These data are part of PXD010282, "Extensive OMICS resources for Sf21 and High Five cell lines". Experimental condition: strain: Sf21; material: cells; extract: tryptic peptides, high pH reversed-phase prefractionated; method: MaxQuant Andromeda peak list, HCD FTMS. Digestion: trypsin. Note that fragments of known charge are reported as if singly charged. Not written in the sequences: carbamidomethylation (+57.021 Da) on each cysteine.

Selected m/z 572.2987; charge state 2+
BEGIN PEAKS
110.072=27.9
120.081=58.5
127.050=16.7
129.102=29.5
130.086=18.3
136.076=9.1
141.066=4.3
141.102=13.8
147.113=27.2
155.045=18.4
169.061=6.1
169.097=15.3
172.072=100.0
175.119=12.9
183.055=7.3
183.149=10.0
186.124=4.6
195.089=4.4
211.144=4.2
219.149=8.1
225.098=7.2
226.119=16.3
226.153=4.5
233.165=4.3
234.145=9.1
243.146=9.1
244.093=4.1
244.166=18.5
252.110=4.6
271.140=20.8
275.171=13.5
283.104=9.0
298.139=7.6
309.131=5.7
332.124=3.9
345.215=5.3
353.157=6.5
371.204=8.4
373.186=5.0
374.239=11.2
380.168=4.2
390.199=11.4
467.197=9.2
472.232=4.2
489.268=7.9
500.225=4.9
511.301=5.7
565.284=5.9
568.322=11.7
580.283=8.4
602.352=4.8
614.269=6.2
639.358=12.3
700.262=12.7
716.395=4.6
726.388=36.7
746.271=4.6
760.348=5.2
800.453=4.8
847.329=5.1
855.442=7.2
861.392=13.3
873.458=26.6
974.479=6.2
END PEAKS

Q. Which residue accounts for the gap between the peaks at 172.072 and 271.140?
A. The peaks are 99.068 apart, matching valine (V) with residue mass 99.068.

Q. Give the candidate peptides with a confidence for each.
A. GNVFSAGHNLK
Chance of being right: 0.99

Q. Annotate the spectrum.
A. imm. H = 110.072; imm. F = 120.081; y1-H2O = 129.102; y1-NH3 = 130.086; y1 = 147.113; b2-NH3 = 155.045; b2 = 172.072; internal GH = 195.089; a3 = 243.146; internal HN = 252.110; b3 = 271.140; internal GHN = 309.131; internal SAGH = 353.157; y3 = 374.239; internal AGHN = 380.168; y4 = 511.301; y5 = 568.322; y6 = 639.358; y7 = 726.388; y8-H2O = 855.442; y8 = 873.458

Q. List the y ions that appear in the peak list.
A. y1, y3, y4, y5, y6, y7 and y8.

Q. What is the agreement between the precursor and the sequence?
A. Calculation gives m/z 572.2989, hence an error of -0.4 ppm.

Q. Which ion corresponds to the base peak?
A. Ion: b2. m/z: 172.072. Corresponds to the first 2 residues (GN), charge 1+.

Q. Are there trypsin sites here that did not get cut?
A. None were missed.